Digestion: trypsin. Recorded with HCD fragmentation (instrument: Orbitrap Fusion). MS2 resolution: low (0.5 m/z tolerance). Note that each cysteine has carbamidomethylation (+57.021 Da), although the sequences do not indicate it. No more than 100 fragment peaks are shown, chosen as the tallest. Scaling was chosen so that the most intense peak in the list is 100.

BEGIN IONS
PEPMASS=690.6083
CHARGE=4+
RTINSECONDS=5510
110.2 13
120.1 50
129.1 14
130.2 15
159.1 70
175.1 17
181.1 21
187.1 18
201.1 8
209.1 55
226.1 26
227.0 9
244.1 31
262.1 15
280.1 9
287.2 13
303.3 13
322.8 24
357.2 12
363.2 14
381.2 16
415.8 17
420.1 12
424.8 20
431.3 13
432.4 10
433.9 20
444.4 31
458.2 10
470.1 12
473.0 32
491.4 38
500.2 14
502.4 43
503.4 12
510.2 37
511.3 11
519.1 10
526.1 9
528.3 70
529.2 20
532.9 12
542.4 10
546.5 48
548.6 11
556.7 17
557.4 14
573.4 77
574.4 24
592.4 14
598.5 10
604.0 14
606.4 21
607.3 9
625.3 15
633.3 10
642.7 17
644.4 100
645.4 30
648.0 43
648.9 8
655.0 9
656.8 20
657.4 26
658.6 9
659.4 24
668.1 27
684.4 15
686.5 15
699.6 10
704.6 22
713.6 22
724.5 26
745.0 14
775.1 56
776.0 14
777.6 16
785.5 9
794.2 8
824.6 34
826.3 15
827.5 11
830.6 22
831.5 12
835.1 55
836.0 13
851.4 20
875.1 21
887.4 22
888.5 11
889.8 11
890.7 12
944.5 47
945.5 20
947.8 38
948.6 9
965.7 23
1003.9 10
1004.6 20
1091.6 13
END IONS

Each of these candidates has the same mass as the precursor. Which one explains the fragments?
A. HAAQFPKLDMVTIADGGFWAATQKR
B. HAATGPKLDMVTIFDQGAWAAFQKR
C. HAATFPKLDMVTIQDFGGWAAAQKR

C = HAATFPKLDMVTIQDFGGWAAAQKR.

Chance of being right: 0.99
Peak assignments:
  120.1 imm F
  159.1 imm W
  175.1 y1
  181.1 a2
  209.1 b2
  280.1 b3
  303.3 y2
  363.2 b4-H2O
  381.2 b4
  431.3 y3
  433.9 b8^2
  444.4 y8^2
  473.0 y9^2
  491.4 b9^2
  502.4 y4
  503.4 y4 M+1
  528.3 b5
  529.2 b5 M+1
  546.5 y10^2
  573.4 y5
  574.4 y5 M+1
  625.3 b6
  644.4 y6
  645.4 y6 M+1
  648.0 b12-H2O^2
  656.8 b12^2
  668.1 y12^2
  713.6 b13^2
  724.5 y13^2
  775.1 y14^2
  777.6 b14^2
  824.6 y15^2
  830.6 y7
  831.5 y7 M+1
  835.1 b15^2
  887.4 y8
  888.5 y8 M+1
  944.5 y9
  945.5 y9 M+1
  947.8 y17^2
  965.7 b18^2
  1091.6 y10